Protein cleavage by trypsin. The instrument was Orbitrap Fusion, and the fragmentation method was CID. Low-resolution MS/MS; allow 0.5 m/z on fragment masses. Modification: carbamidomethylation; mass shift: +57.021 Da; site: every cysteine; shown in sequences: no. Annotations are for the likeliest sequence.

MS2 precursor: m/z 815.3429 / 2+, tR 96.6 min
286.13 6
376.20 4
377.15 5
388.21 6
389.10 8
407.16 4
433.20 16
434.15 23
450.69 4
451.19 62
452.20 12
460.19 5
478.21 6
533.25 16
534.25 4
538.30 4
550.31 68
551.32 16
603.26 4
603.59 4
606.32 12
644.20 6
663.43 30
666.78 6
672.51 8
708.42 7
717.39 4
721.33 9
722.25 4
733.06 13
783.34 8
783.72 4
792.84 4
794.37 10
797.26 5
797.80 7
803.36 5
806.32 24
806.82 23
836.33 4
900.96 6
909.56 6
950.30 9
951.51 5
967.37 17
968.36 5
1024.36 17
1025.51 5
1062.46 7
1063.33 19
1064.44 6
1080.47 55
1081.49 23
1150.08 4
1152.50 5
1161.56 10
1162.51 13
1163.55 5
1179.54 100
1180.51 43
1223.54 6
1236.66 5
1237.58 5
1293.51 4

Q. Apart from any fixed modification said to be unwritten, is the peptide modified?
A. Negative.

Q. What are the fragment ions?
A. 451.19 y5, 550.31 y6, 663.43 y7, 794.37 y8, 909.56 y9, 1024.36 y10, 1152.50 y11, 1223.54 y12, 407.16 b3, 478.21 b4, 606.32 b5, 721.33 b6, 836.33 b7, 967.37 b8, 1080.47 b9, 1179.54 b10, 1236.66 b11, 1293.51 b12, 376.20 y4-H2O, 377.15 y4-NH3, 433.20 y5-H2O, 434.15 y5-NH3, 533.25 y6-NH3, 389.10 b3-H2O, 460.19 b4-H2O, 950.30 b8-NH3, 1062.46 b9-H2O, 1161.56 b10-H2O, 1162.51 b10-NH3, 806.32 p-H2O++, 452.20 y5 isotope, 534.25 y6-NH3 isotope, 551.32 y6 isotope, 722.25 b6 isotope, 968.36 b8 isotope, 1025.51 y10 isotope, 1081.49 b9 isotope, 1163.55 b10-NH3 isotope, 1180.51 b10 isotope

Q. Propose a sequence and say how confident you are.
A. EYNAQDDMIVGGNGF, probability 0.99

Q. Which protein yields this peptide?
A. Uncharacterized protein (AB1Y20_020492, A0AB34JZH5), residues 319 to 333.

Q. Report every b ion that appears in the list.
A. b3, b4, b5, b6, b7, b8, b9, b10, b11 and b12.

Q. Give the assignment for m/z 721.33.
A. The ion at m/z 721.33 is b6, corresponding to the first 6 residues (EYNAQD), charge 1+.